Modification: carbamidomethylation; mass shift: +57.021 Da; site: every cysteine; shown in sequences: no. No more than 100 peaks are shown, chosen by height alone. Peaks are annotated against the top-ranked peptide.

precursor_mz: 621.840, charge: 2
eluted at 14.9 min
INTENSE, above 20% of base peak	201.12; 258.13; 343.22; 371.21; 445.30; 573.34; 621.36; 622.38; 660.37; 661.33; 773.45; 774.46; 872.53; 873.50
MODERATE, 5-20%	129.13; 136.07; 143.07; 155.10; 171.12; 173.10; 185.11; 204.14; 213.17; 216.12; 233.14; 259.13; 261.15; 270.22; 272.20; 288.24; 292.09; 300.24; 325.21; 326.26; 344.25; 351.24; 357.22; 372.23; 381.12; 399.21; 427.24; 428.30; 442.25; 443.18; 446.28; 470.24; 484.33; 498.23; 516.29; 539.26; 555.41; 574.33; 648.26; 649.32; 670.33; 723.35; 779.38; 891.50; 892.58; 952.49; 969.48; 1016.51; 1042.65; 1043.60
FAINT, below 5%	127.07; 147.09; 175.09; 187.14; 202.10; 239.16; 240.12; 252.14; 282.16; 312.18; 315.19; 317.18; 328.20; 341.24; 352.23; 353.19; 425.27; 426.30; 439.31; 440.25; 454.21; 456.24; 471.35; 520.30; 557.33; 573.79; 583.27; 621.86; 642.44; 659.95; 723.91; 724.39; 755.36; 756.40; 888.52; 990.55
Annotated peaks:
y(1) +K: 147.09
y(2) +G: 204.14
y(5) +PGS: 445.30
y(6) +A: 516.29
y(7) +G: 573.34
y(8) +S: 660.37
y(9) +I: 773.45
y(10) +V: 872.53
y(12) +GI: 1042.65
b(2) +AE: 201.12
b(3) +G: 258.13
b(4) +I: 371.21
b(5) +V: 470.24
b(7) +IS: 670.33
b(11): 952.49
y(1)-H2O: 129.13
y(2)-NH3: 187.14
y(5)-H2O: 427.24
b(3)-H2O: 240.12
a(2): 173.10
a(4): 343.22
a(5): 442.25
b(4) iso1: 372.23
y(5) iso1: 446.28
b(5) iso1: 471.35
y(8) iso1: 661.33
y(9) iso1: 774.46
y(10) iso1: 873.50
y(12) iso1: 1043.60
Best match: AEGIVISGAPGSGK [99%]
PTMs: none | Calculated mass: 1241.6616 Da | Matched intensity: 65% | Cleavages seen: 11 of 13 | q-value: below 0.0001 | From protein: PilT protein domain protein (Nmar_1054, A9A4H2) | Residues: 260-273 | Measured neutral mass: 1241.665 Da | Order not fixed by the main ion series: A1-E2, P10-G11

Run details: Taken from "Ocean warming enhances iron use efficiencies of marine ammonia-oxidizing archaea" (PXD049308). The sample was taken from Nitrosopumilus maritimus SCM1. The sample: strain: SCM1; material: whole cells; medium: trace metal clean medium with 1 mM ammonia. Protease used: trypsin. Mass spectrometer: Orbitrap Fusion. Fragments were measured at unit resolution, so match them within 0.5 m/z.